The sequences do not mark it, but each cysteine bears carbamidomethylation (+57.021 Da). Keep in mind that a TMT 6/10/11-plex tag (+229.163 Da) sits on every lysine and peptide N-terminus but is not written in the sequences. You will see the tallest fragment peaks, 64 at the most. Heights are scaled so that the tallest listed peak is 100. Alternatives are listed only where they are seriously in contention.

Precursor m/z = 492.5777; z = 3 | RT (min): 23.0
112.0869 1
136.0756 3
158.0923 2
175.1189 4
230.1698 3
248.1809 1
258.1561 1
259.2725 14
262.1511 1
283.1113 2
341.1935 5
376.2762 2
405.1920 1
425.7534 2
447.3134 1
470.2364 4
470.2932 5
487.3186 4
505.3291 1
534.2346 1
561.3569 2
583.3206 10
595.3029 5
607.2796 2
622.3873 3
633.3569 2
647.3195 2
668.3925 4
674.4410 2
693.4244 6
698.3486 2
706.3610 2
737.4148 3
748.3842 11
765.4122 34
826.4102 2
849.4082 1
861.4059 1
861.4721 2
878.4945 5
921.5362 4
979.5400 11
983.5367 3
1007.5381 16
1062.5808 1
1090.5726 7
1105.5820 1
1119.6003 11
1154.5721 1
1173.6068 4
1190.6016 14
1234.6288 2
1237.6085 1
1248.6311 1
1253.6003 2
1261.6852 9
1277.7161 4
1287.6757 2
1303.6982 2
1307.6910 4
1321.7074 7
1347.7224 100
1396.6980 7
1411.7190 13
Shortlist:
  TRYDLEM[Oxidation]M[Oxidation]R | 99%
Calculated monoisotopic mass: 1474.7111 Da; Bonds covered: 6 of 8; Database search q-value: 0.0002; Source protein: UvrABC system protein B (uvrB, P37954); Protein positions: 290-298; Order not fixed by the main ion series: T1-R2, Y3-D4
Fragment matches: 112.0869: immonium R-NH3, 136.0756: immonium Y, 158.0923: y1-NH3+, 175.1189: y1+, 230.1698: cleaved tag, 258.1561: y2-CH4SO+, 405.1920: y3-CH4SO+, 470.2932: b2-NH3+, 487.3186: b2+, 534.2346: y4-CH4SO+, 622.3873: a3+, 633.3569: b3-NH3+, 647.3195: y5-CH4SO+, 737.4148: a4+, 748.3842: b4-NH3+, 765.4122: b4+, 861.4721: b5-NH3+, 878.4945: b5+, 979.5400: a6+, 1007.5381: b6+, 1090.5726: b7-CH4SO+, 1154.5721: b7+, 1237.6085: b8-CH4SO+

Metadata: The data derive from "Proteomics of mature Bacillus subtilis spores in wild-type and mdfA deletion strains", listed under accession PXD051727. The origin of the sample is Bacillus subtilis PY79. Experimental condition: strain: PY79; material: mature spores; extract: high pH reversed-phase peptide fraction; fraction: 2. The sample was digested using trypsin. Acquired on Orbitrap Fusion.